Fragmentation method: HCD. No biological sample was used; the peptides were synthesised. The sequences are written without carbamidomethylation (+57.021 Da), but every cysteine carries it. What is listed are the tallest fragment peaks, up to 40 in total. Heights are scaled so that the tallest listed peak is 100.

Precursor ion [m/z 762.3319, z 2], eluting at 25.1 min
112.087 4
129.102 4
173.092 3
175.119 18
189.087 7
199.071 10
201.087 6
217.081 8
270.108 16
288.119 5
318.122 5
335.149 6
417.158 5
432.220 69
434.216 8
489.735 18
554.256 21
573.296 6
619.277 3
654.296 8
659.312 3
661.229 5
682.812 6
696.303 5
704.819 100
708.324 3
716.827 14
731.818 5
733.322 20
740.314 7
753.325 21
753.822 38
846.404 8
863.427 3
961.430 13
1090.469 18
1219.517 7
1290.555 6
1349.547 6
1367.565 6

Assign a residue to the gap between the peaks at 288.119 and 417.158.
Delta = 129.039; match: glutamate (E) (residue mass 129.043).

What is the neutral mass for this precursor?
Neutral mass: 1522.649 Da; formula: (m/z − 1.00728) × 2.

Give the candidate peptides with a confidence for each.
DTAEEDICRVCR - confident

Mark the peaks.
Imm-R-NH3 (112.09); int(TA) (173.09); y1 (175.12); a2 (189.09); b2-H2O (199.07); int(AE) (201.09); b2 (217.08); b3-H2O (270.11); b3 (288.12); y2-NH3 (318.12); y2 (335.15); b4 (417.16); y6 2+ (432.22); y3 (434.22); y7 2+ (489.74); y8 2+ (554.26); y4-NH3 (573.30); y10 2+ (654.30); b6 (661.23); y11-NH3 2+ (696.30); y11 2+ (704.82); y5-NH3 (733.32); precursor-H2O 2+ (753.33); precursor-NH3 2+ (753.82); y6-NH3 (846.40); y6 (863.43); y7-NH3 (961.43); y8-NH3 (1090.47); y9-NH3 (1219.52); y10-NH3 (1290.56); b11 (1349.55)

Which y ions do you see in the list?
y1, y2, y3, y6, y7, y8, y10 and y11.

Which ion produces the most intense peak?
Ion: y11 2+. m/z: 704.819. Corresponds to the last 11 residues (TAEEDICRVCR), charge 2+.

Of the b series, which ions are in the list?
b2, b3, b4, b6 and b11.